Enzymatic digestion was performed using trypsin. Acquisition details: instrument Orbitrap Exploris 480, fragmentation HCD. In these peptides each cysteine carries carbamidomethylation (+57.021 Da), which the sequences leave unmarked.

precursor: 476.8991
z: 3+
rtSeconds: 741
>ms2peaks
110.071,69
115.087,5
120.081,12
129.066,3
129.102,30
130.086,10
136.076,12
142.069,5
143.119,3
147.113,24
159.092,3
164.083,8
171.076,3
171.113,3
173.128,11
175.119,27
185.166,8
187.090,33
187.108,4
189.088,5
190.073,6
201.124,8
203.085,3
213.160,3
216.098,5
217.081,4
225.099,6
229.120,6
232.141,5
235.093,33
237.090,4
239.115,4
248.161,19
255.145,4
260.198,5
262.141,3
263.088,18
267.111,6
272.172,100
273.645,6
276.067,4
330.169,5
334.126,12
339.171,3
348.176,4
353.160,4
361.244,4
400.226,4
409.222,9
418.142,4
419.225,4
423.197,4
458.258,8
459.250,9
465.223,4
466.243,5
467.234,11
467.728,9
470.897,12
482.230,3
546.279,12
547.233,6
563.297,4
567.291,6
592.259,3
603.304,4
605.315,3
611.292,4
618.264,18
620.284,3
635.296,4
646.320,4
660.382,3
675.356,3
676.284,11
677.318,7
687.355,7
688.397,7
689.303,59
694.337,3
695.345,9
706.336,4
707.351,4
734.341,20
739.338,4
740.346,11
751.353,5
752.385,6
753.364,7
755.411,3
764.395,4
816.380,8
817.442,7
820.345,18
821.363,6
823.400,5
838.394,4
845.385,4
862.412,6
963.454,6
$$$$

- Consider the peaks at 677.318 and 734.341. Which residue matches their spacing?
  Between the peaks lies a gap of 57.023, matching glycine (G), for which the residue mass is 57.021.

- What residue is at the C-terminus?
  Arginine (R).

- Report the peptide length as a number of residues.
  It has 13 residues.

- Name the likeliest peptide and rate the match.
  HSAGLTQGMHAYR
Est. probability: 99%

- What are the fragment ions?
  immonium H 110.071; immonium Y 136.076; y1 175.119; internal SAG 216.098; b2 225.099; y4²⁺ 273.645; b7-H2O²⁺ 339.171; b7²⁺ 348.176; b4 353.160; y3 409.222; y7-NH3²⁺ 423.197; b5 466.243; parent-H2O³⁺ 470.897; y8²⁺ 482.230; y4 546.279; b6 567.291; y12²⁺ 646.320; y5 677.318; b7 695.345; y6 734.341; y7-NH3 845.385; y7 862.412; y8 963.454